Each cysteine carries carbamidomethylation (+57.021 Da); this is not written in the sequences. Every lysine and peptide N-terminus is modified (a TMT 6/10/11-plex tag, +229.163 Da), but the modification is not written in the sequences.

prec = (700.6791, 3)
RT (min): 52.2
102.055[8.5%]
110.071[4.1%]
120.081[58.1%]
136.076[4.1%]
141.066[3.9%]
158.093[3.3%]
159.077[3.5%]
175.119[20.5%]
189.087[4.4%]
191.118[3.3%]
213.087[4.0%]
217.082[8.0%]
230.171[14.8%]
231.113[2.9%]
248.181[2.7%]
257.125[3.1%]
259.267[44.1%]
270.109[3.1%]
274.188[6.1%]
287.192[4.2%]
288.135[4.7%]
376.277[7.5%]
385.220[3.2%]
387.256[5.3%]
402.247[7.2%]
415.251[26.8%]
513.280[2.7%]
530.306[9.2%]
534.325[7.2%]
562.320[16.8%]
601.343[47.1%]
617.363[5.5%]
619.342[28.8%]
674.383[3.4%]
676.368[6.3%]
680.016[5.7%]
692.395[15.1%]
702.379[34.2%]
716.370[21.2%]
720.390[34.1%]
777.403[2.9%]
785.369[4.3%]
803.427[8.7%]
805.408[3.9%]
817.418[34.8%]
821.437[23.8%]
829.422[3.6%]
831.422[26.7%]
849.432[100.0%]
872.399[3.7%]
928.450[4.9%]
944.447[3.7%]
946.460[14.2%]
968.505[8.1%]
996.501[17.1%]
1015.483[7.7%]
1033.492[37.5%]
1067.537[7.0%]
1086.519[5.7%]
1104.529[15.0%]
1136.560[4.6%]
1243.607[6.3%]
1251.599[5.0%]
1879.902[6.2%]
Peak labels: y1 +R (175.119), y2 +V (274.188), y3 +Q (402.247), y4 +Q (530.306), y5 +A (601.343), y6 +D (716.370), y7 +T (817.418), y8 +E (946.460), y9 +S (1033.492), y10 +A (1104.529), y11 +F (1251.599), b1 +G (287.192), b2 +Q (415.251), b3 +F (562.320), b4 +G (619.342), b5 +T (720.390), b6 +E (849.432), b7 +F (996.501), b8 +A (1067.537), y1-17 (158.093), y3-17 (385.220), y4-17 (513.280), y8-18 (928.450), y9-18 (1015.483), y10-18 (1086.519), b5-18 (702.379), b6-18 (831.422), b9-18 (1136.560), a2 (387.256), a3 (534.325), a5 (692.395), a6 (821.437), a7 (968.505), int(GT-18) (141.066), int(GT) (159.077), int(SE-28) (189.087), int(SE) (217.082), int(QQ) (257.125), imm. E (102.055), imm. F (120.081), whole tag (230.171)
Best hit: GQFGTEFASETDAQQVR
Estimated probability: 99%
Modifications: only the fixed ones
Molecular formula: C87[13C]4H139N24[15N]O32
Mass error: +1.5 ppm
Termini: one end was not made by the enzyme

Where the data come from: Sample organism: Bacillus subtilis PY79. Experimental condition: strain: PY79; material: mature spores; extract: high pH reversed-phase peptide fraction; fraction: 2. Digestion of the proteins employed trypsin. MS used: Orbitrap Fusion.